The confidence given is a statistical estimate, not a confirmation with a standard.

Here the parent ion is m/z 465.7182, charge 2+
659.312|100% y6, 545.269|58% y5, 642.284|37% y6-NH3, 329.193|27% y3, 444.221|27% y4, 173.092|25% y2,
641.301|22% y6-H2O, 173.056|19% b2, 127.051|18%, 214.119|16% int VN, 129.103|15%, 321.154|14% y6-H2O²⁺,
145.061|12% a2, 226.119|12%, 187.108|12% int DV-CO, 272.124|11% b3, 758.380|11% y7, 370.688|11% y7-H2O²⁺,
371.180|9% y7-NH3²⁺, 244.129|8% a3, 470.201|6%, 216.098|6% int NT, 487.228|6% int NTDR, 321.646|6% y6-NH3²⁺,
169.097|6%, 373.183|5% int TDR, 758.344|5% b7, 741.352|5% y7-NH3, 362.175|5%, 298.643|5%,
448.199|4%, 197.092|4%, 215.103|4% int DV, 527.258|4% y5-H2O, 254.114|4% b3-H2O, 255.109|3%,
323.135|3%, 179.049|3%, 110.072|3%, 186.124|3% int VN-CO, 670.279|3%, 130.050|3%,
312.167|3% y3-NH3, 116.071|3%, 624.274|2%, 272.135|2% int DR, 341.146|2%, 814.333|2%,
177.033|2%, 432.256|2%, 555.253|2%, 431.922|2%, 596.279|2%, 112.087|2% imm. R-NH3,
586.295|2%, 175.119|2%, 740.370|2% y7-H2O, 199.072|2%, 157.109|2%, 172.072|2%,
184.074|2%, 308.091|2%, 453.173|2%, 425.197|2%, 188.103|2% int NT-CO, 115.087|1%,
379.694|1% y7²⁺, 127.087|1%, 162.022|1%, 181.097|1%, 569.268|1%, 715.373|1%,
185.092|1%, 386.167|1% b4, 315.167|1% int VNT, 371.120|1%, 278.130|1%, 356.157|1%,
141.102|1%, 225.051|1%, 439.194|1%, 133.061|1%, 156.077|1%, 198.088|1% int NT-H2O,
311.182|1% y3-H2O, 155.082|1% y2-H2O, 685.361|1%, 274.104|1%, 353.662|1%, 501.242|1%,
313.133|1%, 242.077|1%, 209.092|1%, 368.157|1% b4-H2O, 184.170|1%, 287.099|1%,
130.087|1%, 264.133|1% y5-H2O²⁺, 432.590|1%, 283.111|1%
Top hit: GDVNTDRPG
Posterior probability: 99%
Not ruled out: none found
Modifications: none | Theoretical neutral mass: 929.4203 Da | Precursor error: +1.7 ppm | Intensity explained: 75% | Source protein: Acyl-CoA-binding protein (Dbi, P31786) | Protein positions: 38-46 | Organism: Mus musculus | Order not fixed by the main ion series: G1-D2, P8-G9

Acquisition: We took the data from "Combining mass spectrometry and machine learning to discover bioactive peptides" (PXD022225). The origin of the sample is Mus musculus. Was there a digestion step? No, the peptides were measured without protease treatment. The method of fragmentation was HCD.